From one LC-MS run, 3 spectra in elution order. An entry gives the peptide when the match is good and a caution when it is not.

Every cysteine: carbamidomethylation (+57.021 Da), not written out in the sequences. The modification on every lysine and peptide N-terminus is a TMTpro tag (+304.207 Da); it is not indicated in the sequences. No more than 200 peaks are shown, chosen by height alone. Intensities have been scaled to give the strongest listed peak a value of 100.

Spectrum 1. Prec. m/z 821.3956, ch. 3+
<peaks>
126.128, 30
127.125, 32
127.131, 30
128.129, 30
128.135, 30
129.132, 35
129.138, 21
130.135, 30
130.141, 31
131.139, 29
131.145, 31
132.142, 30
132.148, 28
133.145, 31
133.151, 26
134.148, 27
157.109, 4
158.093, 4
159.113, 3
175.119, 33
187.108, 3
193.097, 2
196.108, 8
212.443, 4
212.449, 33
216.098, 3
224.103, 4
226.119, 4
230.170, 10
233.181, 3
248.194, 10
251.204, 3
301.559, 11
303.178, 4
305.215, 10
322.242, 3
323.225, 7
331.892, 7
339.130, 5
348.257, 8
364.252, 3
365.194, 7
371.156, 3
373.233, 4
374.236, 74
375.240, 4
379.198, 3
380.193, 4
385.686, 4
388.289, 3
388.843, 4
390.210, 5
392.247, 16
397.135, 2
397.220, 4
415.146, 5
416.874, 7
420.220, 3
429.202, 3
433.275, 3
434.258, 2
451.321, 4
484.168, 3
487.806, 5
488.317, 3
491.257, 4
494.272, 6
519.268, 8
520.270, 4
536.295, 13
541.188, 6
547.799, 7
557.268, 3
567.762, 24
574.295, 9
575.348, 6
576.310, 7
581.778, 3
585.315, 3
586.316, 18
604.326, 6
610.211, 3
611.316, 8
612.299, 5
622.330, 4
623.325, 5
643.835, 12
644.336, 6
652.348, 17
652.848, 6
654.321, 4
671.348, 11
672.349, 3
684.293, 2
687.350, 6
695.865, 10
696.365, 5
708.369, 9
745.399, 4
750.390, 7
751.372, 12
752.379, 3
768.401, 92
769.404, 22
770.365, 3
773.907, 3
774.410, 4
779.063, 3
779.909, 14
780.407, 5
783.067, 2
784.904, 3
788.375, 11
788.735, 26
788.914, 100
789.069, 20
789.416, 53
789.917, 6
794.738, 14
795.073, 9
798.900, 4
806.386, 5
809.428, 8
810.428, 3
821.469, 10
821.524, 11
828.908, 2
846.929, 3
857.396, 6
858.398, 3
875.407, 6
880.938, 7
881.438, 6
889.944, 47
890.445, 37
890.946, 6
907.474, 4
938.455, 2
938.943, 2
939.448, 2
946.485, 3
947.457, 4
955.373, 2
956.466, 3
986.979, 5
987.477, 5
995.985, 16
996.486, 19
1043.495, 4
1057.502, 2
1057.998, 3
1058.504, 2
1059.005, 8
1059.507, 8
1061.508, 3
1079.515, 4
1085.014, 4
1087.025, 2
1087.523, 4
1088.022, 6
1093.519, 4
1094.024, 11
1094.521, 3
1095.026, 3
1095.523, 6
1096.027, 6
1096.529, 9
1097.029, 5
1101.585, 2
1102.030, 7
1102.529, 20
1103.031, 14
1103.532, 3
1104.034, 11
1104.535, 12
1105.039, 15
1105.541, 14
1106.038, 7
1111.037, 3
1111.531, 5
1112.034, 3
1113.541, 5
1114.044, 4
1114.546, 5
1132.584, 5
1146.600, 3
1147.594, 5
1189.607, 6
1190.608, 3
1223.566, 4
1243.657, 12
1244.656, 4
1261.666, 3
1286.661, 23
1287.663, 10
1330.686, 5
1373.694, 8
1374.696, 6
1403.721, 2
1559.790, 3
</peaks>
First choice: SPDSDS(ph)VSPGPQRPPPSSQR, 0.65 / S(ph)PDSDSVSPGPQRPPPSSQR, 0.25 / SPDS(ph)DSVSPGPQRPPPSSQR, 0.10
These differ only in where the modification sits.
Organism: Mus musculus | Measured neutral mass: 2461.165 Da
Peak assignments for the leading candidate:
y1 175.12
y2 303.18
y3 390.21
y5 574.30
y6 671.35
y7 768.40
y12++ 652.35
y13++ 695.87
y14++ 745.40
b1 392.25
b3 604.33
b5 806.39
y1-H2O 157.11
y1-NH3 158.09
y5-NH3 557.27
y6-NH3 654.32
y7-H2O 750.39
y7-NH3 751.37
y8-NH3 907.47
y10-NH3 1132.58
y11-NH3 1189.61
y12-NH3 1286.66
y12-NH3++ 643.84
y13-NH3 1373.69
y13-NH3++ 687.35
y15-H3PO4++ 779.91
y17-H3PO4++ 880.94
y18-H3PO4++ 938.46
y19-H3PO4++ 986.98
b3-H2O 586.32
b5-H2O 788.38
b6-H3PO4 875.41
b6-H2O 955.37
b8-H3PO4 1061.51
b13-H3PO4++ 798.90
a1 364.25
parent-H3PO4+++ 788.74
int PPPS 379.20
int PGPQ 380.19
int PDSD 415.15
int PGPQR 536.30
intact tag 305.22
reporter ion 126.13
reporter ion 127.13
reporter ion 127.13
reporter ion 128.13
reporter ion 128.14
reporter ion 129.13
reporter ion 129.14
reporter ion 130.14
reporter ion 130.14
reporter ion 131.14
reporter ion 131.15
reporter ion 132.14
reporter ion 132.15
reporter ion 133.15
reporter ion 133.15
reporter ion 134.15
y12-NH3++ isotope 644.34
y12++ isotope 652.85
y6 isotope 672.35
y13++ isotope 696.37
y7-NH3 isotope 752.38
y7 isotope 769.40
y15-H3PO4++ isotope 780.41
parent-H3PO4+++ isotope 789.07
y17-H3PO4++ isotope 881.44
y19-H3PO4++ isotope 987.48
y11-NH3 isotope 1190.61
y12-NH3 isotope 1287.66
y13-NH3 isotope 1374.70

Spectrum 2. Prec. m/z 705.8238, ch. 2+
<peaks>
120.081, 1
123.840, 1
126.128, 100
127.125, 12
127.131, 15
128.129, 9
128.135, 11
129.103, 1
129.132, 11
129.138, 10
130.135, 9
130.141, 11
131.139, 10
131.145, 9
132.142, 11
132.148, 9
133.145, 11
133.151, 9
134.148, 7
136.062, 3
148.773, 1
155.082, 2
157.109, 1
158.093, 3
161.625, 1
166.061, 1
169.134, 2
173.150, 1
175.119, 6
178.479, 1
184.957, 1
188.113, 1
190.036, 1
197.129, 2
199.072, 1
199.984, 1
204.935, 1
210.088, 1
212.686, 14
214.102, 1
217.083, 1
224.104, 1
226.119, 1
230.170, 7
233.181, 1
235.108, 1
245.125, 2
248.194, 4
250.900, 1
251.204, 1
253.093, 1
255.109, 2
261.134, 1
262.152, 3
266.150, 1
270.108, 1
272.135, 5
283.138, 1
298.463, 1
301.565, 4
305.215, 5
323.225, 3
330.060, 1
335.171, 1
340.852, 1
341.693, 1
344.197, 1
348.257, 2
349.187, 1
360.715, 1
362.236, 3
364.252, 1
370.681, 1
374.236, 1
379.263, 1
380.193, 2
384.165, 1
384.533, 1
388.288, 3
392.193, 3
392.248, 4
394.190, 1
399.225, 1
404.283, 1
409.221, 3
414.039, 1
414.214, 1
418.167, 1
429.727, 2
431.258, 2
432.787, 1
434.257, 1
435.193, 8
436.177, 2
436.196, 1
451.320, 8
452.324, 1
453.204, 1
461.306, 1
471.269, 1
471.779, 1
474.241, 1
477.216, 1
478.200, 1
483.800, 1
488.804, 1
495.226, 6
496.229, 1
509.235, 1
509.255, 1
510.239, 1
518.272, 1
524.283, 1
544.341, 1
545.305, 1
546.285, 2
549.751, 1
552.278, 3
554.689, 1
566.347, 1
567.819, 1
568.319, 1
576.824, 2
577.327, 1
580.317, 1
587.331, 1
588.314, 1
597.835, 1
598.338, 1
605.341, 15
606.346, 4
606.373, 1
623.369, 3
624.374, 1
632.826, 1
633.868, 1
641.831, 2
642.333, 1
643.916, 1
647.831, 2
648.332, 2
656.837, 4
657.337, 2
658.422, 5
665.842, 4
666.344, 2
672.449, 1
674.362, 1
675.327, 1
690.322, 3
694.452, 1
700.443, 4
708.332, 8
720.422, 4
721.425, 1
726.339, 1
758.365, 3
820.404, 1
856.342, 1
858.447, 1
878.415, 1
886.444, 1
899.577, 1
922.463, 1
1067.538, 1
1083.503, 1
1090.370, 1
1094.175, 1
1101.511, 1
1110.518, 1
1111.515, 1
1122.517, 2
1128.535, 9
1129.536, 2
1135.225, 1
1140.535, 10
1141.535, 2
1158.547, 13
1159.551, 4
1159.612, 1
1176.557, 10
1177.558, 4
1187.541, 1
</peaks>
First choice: SCSS(ph)PVFSR, 0.95
Modified residues: phosphorylation on S4 | Calculated mass: 1409.6335 Da | Mass error: -0.3 ppm | Explained intensity: 55% | Organism: Mus musculus | Measured neutral mass: 1409.633 Da | Order taken from the database: S3-S4, P5-V6
Peak assignments:
y1 175.12
y2 262.15
y3 409.22
y5 605.34
b1 392.25
b2 552.28
y1-H2O 157.11
y1-NH3 158.09
y2-NH3 245.13
y3-NH3 392.19
y5-H2O 587.33
y5-NH3 588.31
y6-H3PO4 674.36
b4-H3PO4 708.33
a1 364.25
a2 524.28
parent-H3PO4++ 656.84
int PVF 344.20
Imm-F 120.08
intact tag 305.22
reporter ion 126.13
reporter ion 127.13
reporter ion 127.13
reporter ion 128.13
reporter ion 128.14
reporter ion 129.13
reporter ion 129.14
reporter ion 130.14
reporter ion 130.14
reporter ion 131.14
reporter ion 131.15
reporter ion 132.14
reporter ion 132.15
reporter ion 133.15
reporter ion 133.15
reporter ion 134.15
y5 isotope 606.35
parent-H3PO4++ isotope 657.34

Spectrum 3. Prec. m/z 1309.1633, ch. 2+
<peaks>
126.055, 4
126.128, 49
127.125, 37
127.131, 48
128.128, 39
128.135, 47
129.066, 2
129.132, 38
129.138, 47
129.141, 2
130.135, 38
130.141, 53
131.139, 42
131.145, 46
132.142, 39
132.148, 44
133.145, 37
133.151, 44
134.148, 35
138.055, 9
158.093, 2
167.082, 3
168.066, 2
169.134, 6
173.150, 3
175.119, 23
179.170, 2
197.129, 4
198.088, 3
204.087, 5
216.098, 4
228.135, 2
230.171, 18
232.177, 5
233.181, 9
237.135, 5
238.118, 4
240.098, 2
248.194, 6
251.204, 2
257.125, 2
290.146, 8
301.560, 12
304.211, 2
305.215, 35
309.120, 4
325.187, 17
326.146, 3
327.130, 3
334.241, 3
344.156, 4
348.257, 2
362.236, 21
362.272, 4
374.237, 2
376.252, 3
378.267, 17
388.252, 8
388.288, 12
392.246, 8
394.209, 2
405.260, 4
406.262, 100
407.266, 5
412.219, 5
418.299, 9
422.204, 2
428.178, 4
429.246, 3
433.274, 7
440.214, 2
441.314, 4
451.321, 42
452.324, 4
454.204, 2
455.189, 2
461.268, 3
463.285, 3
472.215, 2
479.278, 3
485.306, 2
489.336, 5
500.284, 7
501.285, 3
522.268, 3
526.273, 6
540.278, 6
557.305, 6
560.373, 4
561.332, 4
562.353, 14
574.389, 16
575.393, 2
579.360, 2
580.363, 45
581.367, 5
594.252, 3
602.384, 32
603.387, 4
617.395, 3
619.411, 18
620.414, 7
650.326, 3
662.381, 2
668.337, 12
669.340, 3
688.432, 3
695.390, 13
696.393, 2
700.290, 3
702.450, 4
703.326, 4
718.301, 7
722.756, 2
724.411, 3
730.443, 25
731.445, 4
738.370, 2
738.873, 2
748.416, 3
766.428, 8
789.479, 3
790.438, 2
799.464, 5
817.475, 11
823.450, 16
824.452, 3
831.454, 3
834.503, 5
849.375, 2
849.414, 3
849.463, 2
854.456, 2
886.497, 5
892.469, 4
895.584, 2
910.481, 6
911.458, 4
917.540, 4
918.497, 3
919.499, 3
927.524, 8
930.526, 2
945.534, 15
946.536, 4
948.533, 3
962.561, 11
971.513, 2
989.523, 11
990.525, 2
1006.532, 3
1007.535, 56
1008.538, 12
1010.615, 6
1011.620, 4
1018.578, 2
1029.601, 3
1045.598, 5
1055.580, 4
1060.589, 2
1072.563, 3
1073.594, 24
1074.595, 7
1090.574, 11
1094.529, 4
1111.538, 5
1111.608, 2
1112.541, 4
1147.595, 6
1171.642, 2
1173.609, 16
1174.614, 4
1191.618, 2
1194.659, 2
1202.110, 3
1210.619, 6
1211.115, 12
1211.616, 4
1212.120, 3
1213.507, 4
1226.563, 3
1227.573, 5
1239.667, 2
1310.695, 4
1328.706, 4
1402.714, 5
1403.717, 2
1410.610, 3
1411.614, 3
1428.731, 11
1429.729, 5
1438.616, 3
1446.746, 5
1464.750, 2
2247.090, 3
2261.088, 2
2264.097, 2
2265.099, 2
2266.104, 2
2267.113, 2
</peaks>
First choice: TPVQSQQPSATT(ph)PSGADEK, 0.85
Modified residues: phosphorylation on T12 | Calculated mass: 2616.2929 Da | Mass error: +7.3 ppm | Explained intensity: 71% | Organism: Mus musculus | Measured neutral mass: 2616.312 Da | Order taken from the database: P2-V3, P8-A10, T11-T12
Peak assignments:
y1 451.32
y2 580.36
y3 695.39
y4 766.43
y5 823.45
y6 910.48
y7 1007.54
b1 406.26
b3 602.38
b4 730.44
b5 817.48
b6 945.53
b7 1073.59
b10 1328.71
y2-H2O 562.35
y4-H2O 748.42
y6-H2O 892.47
y7-H2O 989.52
y8-H3PO4 1090.57
y9-H3PO4 1191.62
y12-H3PO4 1446.75
b2-H2O 485.31
b5-H2O 799.46
b6-H2O 927.52
b7-H2O 1055.58
b9-H2O 1239.67
a1 378.27
a3 574.39
a4 702.45
a5 789.48
a6 917.54
a7 1045.60
int GA 129.07
int PV-CO 169.13
int PV 197.13
int QS-H2O 198.09
int QS 216.10
int VQ 228.14
int QQ 257.13
int PVQ 325.19
int QSQ-H2O 326.15
int QSQ 344.16
int PVQS 412.22
int PSGAD 428.18
int QSQQ 472.22
int PVQSQ 540.28
int PVQSQQ 668.34
intact tag 305.22
reporter ion 126.13
reporter ion 127.13
reporter ion 127.13
reporter ion 128.13
reporter ion 128.14
reporter ion 129.13
reporter ion 129.14
reporter ion 129.14
reporter ion 130.14
reporter ion 130.14
reporter ion 131.14
reporter ion 131.15
reporter ion 132.14
reporter ion 132.15
reporter ion 133.15
reporter ion 133.15
reporter ion 134.15
b1 isotope 407.27
y1 isotope 452.32
a3 isotope 575.39
y2 isotope 581.37
b3 isotope 603.39
int PVQSQQ isotope 669.34
y3 isotope 696.39
b4 isotope 731.45
y5 isotope 824.45
b6 isotope 946.54
y7-H2O isotope 990.53
y7 isotope 1008.54
b7 isotope 1074.60

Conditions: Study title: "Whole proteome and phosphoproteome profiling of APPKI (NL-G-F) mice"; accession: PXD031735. Taxonomy: Mus musculus. Conditions of this sample: material: brain. Enzyme used for proteolysis: trypsin. Fragmentation by HCD; spectra measured on Q Exactive HF.